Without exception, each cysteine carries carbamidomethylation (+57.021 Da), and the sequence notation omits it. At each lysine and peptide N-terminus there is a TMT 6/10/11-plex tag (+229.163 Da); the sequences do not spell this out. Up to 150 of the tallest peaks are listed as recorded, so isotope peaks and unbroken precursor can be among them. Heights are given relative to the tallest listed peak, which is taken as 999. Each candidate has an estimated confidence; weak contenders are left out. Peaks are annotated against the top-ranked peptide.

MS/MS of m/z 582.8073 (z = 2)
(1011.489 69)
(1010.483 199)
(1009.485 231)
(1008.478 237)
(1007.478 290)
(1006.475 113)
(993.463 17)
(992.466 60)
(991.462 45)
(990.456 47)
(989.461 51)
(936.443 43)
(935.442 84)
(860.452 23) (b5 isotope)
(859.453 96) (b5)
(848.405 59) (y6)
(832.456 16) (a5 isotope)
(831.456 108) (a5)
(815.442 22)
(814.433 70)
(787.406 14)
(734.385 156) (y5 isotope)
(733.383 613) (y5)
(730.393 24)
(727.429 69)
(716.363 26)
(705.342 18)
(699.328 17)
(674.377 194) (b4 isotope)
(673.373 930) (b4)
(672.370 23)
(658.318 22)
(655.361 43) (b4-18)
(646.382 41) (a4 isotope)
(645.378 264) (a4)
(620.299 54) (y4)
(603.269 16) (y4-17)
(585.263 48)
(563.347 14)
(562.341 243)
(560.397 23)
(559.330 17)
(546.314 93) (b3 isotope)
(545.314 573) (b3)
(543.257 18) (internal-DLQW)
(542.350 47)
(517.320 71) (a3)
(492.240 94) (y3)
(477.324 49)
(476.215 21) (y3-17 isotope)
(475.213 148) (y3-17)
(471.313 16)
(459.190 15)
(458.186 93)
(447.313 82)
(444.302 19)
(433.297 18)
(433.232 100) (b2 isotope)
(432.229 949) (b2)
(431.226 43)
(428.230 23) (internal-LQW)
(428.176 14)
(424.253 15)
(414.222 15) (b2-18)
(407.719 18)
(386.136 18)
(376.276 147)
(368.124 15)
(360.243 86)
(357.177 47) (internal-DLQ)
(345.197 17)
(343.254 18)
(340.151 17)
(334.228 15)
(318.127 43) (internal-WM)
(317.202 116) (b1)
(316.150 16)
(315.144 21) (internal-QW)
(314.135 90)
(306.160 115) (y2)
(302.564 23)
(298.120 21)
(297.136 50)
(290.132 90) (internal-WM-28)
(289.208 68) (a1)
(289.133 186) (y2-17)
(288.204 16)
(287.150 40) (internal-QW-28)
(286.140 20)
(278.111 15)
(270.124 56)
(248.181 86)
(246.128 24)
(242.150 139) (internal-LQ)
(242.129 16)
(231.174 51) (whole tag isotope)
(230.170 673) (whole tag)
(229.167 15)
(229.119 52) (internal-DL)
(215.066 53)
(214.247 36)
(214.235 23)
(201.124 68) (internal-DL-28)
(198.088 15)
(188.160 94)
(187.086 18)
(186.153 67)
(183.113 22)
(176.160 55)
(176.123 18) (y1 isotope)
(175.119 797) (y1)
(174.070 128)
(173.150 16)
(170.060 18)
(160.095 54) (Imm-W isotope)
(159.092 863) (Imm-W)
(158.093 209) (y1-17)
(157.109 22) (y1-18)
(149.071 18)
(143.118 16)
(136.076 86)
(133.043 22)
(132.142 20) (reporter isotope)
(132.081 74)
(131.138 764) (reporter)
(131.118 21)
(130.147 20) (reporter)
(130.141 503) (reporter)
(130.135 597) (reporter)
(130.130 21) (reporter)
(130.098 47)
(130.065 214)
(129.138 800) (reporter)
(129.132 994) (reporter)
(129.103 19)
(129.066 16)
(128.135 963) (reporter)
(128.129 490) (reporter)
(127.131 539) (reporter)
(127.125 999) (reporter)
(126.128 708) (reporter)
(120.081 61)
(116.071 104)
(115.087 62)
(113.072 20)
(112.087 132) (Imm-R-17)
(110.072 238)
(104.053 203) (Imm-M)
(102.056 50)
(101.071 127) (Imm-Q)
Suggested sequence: SDLQWMR (99%)
Chemical formula: C48[13C]4H82N13[15N]O14S; Monoisotopic mass: 1163.5960 Da; Bonds covered: 6 of 6; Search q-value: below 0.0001; Organism: Mus musculus; Observed mass: 1163.600 Da

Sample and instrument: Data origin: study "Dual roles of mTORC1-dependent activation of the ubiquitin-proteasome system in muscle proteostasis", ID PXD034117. The sample originates from Mus musculus. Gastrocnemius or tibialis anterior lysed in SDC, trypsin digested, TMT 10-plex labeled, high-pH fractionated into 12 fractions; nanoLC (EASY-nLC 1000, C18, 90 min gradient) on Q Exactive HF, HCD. Experimental condition: material: skeletal muscle. Digest: trypsin. Data were collected on Q Exactive HF.